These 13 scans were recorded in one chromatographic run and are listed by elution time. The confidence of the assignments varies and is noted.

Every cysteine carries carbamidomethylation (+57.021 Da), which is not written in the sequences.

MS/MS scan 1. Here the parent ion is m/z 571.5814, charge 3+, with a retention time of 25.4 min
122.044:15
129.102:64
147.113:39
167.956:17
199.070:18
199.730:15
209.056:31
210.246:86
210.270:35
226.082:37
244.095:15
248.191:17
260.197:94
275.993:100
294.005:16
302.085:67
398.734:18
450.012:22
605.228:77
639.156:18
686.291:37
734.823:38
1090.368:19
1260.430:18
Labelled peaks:
- y1 +K, 147.113
- y2 +I, 260.197
- y11++, 686.291
- y12++ +P, 734.823
- b2 +EN, 244.095
- y1-H2O, 129.102
- b2-H2O, 226.082
Proposed peptides:
- ENPPESCQEHEDIK selected as M+1 (prob. 0.90)

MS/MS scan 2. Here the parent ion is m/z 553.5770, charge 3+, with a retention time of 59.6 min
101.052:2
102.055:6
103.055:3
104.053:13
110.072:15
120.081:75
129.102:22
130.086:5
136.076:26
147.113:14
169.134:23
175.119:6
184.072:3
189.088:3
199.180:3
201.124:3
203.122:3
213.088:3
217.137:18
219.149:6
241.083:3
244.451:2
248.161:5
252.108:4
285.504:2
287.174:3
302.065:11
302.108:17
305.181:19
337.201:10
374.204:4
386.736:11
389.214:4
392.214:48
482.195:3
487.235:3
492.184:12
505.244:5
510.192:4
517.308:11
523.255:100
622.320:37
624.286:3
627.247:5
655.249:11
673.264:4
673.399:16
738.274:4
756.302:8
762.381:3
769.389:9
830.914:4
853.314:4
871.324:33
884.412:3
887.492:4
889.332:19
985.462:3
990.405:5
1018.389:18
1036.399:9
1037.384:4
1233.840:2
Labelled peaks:
- y1 +K, 147.113
- y2 +T, 248.161
- y3 +G, 305.181
- y4 +S, 392.214
- y5 +M, 523.255
- y6 +V, 622.320
- y7 +F, 769.389
- y8 +D, 884.412
- y9 +T, 985.462
- b4, 510.192
- b5 +Y, 673.264
- b7 +TD, 889.332
- b8 +F, 1036.399
- b13++, 756.302
- y1-H2O, 129.102
- y1-NH3, 130.086
- y3-H2O, 287.174
- y4-H2O, 374.204
- y5-H2O, 505.244
- b2-H2O, 241.083
- b4-H2O, 492.184
- b5-H2O, 655.249
- b7-H2O, 871.324
- b8-H2O, 1018.389
- a1, 102.055
- a4, 482.195
- int NH, 252.108
- immonium M, 104.053
- immonium H, 110.072
- immonium F, 120.081
- immonium Y, 136.076
Proposed peptides:
- EENHYTDFVMSGTK selected as M+1 (prob. 0.99)

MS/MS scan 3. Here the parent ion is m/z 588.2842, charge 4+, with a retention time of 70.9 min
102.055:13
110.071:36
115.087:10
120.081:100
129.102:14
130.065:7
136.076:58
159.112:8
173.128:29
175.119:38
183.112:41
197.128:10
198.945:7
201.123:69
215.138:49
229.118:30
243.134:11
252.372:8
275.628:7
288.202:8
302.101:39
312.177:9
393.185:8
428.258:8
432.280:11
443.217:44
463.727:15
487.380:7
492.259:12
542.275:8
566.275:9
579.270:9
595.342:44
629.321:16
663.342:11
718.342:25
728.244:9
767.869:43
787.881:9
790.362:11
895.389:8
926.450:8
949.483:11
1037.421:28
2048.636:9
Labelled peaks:
- y1 +R, 175.119
- y2 +H, 312.177
- y3 +M, 443.217
- y5 +SV, 629.321
- y8 +PAE, 926.450
- y8++, 463.727
- b2 +EL, 243.134
- a1, 102.055
- a2, 215.138
- int VP, 197.128
- int EV-CO, 201.123
- int EV, 229.118
- immonium H, 110.071
- immonium F, 120.081
- immonium Y, 136.076
Proposed peptides:
- ELFYSFHRDEVPAESVMHR selected as M+1 (prob. 0.90)

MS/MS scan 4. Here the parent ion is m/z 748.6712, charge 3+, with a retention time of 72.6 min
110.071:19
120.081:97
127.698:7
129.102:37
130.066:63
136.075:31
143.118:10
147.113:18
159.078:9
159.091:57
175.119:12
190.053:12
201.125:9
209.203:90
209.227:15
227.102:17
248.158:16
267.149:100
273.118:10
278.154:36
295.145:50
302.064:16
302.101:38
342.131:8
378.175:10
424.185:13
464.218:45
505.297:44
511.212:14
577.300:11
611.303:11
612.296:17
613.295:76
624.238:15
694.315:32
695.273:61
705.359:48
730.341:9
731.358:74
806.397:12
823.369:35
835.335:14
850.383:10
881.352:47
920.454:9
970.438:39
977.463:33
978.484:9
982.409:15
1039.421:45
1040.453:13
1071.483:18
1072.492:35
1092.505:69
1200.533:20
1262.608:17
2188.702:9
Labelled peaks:
- y1 +K, 147.113
- y2 +M, 278.154
- y4 +AD, 464.218
- y5 +I, 577.300
- y7 +GA, 705.359
- y8 +T, 806.397
- y9 +N, 920.454
- y10 +G, 977.463
- y11 +D, 1092.505
- y13 +GI, 1262.608
- b6, 624.238
- b7 +A, 695.273
- b8 +W, 881.352
- b9 +T, 982.409
- b10 +G, 1039.421
- y1-H2O, 129.102
- b10-H2O++, 511.212
- b21-H2O++, 1040.453
- int GNT, 273.118
- immonium H, 110.071
- immonium W, 159.091
Proposed peptides:
- HAN[+0.9840]GENAWTGIDGNTGAIADMK (prob. 0.75)
- HANGEN[+0.9840]AWTGIDGNTGAIADMK (prob. 0.15)

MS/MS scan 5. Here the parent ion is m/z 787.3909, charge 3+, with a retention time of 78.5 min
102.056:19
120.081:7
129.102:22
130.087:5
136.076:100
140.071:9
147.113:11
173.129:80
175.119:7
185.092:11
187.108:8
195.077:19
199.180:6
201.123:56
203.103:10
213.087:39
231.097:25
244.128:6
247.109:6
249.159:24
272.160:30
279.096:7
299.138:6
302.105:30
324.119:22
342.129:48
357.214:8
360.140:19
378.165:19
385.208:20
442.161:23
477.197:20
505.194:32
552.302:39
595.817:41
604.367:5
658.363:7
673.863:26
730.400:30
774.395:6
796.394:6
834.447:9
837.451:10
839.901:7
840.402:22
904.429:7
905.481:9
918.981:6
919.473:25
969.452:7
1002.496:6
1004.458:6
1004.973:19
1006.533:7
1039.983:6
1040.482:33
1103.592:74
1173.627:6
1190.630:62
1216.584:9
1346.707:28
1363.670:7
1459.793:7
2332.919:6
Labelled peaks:
- y1 +K, 147.113
- y5, 604.367
- y7 +TE, 834.447
- y8 +A, 905.481
- y9 +T, 1006.533
- y10 +P, 1103.592
- y10++, 552.302
- y11 +S, 1190.630
- y11++, 595.817
- y13 +GV, 1346.707
- y13++, 673.863
- y14 +L, 1459.793
- y14++, 730.400
- y16++ +DV, 837.451
- y17++ +Y, 918.981
- b2 +ET, 231.097
- b3 +E, 360.140
- y1-H2O, 129.102
- y1-NH3, 130.087
- b2-H2O, 213.087
- b3-H2O, 342.129
- b4-H2O, 505.194
- a1, 102.056
- a2, 203.103
- int SP, 185.092
- int VS, 187.108
- int GVS, 244.128
- int YD, 279.096
- int LGVS, 357.214
- int YDV, 378.165
- int DVLG, 385.208
- int YYD, 442.161
- immonium Y, 136.076
Proposed peptides:
- ETEYYDVLGVSPTATESEIKK selected as M+1 (prob. 0.99)

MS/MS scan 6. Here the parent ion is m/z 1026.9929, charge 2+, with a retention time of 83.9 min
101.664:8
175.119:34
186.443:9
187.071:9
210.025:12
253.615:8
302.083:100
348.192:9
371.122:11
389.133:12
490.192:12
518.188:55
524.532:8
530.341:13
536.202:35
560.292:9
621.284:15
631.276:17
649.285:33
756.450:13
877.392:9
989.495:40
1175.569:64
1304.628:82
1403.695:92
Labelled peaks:
- y1 +R, 175.119
- y5, 530.341
- y9, 989.495
- y10 +W, 1175.569
- y11 +E, 1304.628
- y12 +V, 1403.695
- b4, 389.133
- b5 +F, 536.202
- b6 +I, 649.285
- b8 +VE, 877.392
- b4-H2O, 371.122
- b5-H2O, 518.188
- b6-H2O, 631.276
- a6, 621.284
- int GE, 187.071
- int SFI, 348.192
Proposed peptides:
- DGESFIVEWNESEGAVKR selected as M+1 (prob. 0.90)

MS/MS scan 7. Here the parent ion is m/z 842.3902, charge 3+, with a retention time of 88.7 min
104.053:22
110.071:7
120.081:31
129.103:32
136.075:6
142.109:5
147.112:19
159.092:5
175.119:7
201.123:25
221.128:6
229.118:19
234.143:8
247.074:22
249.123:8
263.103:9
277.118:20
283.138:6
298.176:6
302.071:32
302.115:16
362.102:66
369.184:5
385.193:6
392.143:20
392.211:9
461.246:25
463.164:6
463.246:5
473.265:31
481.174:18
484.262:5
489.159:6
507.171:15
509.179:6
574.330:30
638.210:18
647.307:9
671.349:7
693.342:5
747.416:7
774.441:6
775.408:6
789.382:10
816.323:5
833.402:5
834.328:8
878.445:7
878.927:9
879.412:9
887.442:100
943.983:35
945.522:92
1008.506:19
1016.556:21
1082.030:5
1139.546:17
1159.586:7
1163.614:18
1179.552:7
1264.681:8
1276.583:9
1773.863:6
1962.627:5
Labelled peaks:
- y1 +K, 147.112
- y2 +S, 234.143
- y4 +SA, 392.211
- y5 +A, 463.246
- y12, 1276.583
- y15++ +TSI, 789.382
- y17 +PV, 1773.863
- y17++, 887.442
- y18++ +L, 943.983
- y19++ +E, 1008.506
- y20++ +F, 1082.030
- y21++ +D, 1139.546
- b2 +MD, 247.074
- b3 +D, 362.102
- b4 +F, 509.179
- b5 +E, 638.210
- y1-H2O, 129.103
- y17-H2O++, 878.445
- y17-NH3++, 878.927
- a4, 481.174
- int VT, 201.123
- int ID, 229.118
- int FE-CO, 249.123
- int DF, 263.103
- int FE, 277.118
- int PVT, 298.176
- int DFE, 392.143
- int DDFE, 507.171
- immonium M, 104.053
- immonium H, 110.071
- immonium F, 120.081
- immonium Y, 136.075
Proposed peptides:
- MDDFELPVTSIDHYNNGLASASK selected as M+1 (prob. 0.99)

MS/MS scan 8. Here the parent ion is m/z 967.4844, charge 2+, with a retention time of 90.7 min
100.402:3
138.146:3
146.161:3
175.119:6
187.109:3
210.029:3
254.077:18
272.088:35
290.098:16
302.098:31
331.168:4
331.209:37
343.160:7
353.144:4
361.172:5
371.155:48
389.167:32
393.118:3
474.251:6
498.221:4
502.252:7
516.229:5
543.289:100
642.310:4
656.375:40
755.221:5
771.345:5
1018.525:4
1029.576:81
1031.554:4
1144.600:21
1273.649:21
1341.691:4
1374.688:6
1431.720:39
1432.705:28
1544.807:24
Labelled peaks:
- y1 +R, 175.119
- y3 +GV, 331.209
- y5 +PD, 543.289
- y6 +L, 656.375
- y9 +PYL, 1029.576
- y10 +D, 1144.600
- y11 +E, 1273.649
- y12 +T, 1374.688
- y13 +G, 1431.720
- y14 +L, 1544.807
- b3 +DSS, 290.098
- b4 +V, 389.167
- b5 +L, 502.252
- b3-H2O, 272.088
- b4-H2O, 371.155
- b7-H2O, 642.310
- b8-H2O, 771.345
- a4, 361.172
- int SV, 187.109
Proposed peptides:
- DSSVLGTEDPYLLPDGVR selected as M+1 (prob. 0.99)

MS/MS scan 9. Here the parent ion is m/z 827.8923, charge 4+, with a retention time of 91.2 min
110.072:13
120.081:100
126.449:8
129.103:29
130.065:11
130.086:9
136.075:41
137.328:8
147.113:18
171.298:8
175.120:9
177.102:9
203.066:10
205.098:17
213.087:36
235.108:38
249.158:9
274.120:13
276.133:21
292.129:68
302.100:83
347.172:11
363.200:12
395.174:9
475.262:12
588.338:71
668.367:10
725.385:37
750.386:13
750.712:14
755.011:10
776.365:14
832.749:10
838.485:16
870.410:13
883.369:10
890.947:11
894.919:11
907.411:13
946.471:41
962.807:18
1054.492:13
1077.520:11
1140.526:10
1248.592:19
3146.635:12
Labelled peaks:
- y1 +K, 147.113
- y6, 588.338
- y7 +H, 725.385
- y7++, 363.200
- y8 +L, 838.485
- y23+++, 870.410
- y27++++, 776.365
- b2 +FG, 205.098
- b3 +S, 292.129
- y1-H2O, 129.103
- y1-NH3, 130.086
- b3-H2O, 274.120
- a2, 177.102
- int DS, 203.066
- int PD, 213.087
- int FQ, 276.133
- immonium H, 110.072
- immonium F, 120.081
- immonium Y, 136.075
Proposed peptides:
- FGSMFQNPDFQIDKDSYEYGVLHPVASSK selected as M+2 (prob. 0.80)
- FGSMFQNPDFQ[+0.9840]IDKDSYEYGVLHPVASSK selected as M+1 (prob. 0.05)

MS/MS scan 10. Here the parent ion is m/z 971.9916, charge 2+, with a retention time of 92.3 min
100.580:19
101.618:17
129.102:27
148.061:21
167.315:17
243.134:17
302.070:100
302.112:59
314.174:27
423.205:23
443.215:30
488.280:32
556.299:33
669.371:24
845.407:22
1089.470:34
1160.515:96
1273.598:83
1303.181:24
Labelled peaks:
- y5, 488.280
- y9, 845.407
- y9++, 423.205
- y11 +DE, 1089.470
- y12 +A, 1160.515
- y13 +L, 1273.598
- b3 +AEL, 314.174
- b4 +E, 443.215
- b5 +L, 556.299
- b6 +L, 669.371
- y1-H2O, 129.102
- int EL, 243.134
Proposed peptides:
- AELELLLADENAGDGNGLK selected as M+1 (prob. 0.90)

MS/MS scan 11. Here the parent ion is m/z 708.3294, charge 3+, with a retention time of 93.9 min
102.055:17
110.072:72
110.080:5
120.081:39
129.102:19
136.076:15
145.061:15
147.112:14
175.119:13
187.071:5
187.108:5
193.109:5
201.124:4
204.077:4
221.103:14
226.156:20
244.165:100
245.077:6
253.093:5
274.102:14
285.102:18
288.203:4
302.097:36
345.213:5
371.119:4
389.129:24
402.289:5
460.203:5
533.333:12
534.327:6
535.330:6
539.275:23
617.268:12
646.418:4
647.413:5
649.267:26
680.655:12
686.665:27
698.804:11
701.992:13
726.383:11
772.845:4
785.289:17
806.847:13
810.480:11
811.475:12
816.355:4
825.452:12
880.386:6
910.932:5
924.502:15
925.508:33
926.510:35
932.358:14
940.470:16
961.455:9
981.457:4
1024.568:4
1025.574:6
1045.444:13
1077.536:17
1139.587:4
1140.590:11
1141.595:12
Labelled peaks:
- y1 +K, 147.112
- y2 +P, 244.165
- y3 +T, 345.213
- y6 +FSF, 726.383
- y7 +V, 825.452
- y8 +D, 940.470
- y9 +H, 1077.536
- y9++, 539.275
- b2 +HM[+15.9949], 285.102
- b6, 785.289
- b7 +F, 932.358
- b8 +L, 1045.444
- b10++ +HD, 649.267
- b11++ +V, 698.804
- y1-H2O, 129.102
- y2-H2O, 226.156
- y15-NH3++, 910.932
- b2-CH4SO, 221.103
- b13-H2O++, 806.847
- b14-H2O++, 880.386
- prec-CH4SO+++, 686.665
- prec-H2O+++, 701.992
- int HD, 253.093
- immonium E, 102.055
- immonium H, 110.072
- immonium F, 120.081
Proposed peptides:
- HM[+15.9949]QENEFLHDVFSFTPK selected as M+1 (prob. 0.98)

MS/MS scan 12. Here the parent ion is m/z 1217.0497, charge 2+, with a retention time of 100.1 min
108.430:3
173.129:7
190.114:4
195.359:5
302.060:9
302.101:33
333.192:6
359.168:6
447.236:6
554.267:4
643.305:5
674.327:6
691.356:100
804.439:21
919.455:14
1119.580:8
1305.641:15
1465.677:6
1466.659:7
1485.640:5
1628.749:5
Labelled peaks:
- y2 +WK, 333.192
- y3 +N, 447.236
- y5 +PF, 691.356
- y6 +L, 804.439
- y7 +D, 919.455
- y9 +SI, 1119.580
- y11 +GE, 1305.641
- y12 +C, 1465.677
- y13 +Y, 1628.749
- y5-NH3, 674.327
- a2, 173.129
- int PFN, 359.168
Proposed peptides:
- SLSNNTADYCGESIDLPFNWK selected as M+2 (prob. 0.85)

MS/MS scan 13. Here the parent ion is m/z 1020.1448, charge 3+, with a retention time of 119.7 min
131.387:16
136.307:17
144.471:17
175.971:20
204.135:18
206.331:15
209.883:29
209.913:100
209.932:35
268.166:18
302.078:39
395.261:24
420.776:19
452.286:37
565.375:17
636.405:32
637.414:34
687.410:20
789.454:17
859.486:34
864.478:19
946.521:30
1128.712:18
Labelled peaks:
- y2 +GK, 204.135
- y6, 687.410
- y8 +AT, 859.486
- y9 +S, 946.521
Proposed peptides:
- FDQQTCSFPPDTEMLAELSATLLQEGK selected as M+2 (prob. 0.50)

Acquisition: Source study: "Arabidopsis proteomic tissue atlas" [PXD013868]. The sample analysed here came from Arabidopsis thaliana. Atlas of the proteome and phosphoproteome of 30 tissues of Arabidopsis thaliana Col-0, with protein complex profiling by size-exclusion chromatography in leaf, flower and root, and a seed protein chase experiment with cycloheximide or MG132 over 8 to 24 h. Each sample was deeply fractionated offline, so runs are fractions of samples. Digestion: trypsin. Spectra were acquired by HCD fragmentation; the instrument was Q Exactive HF.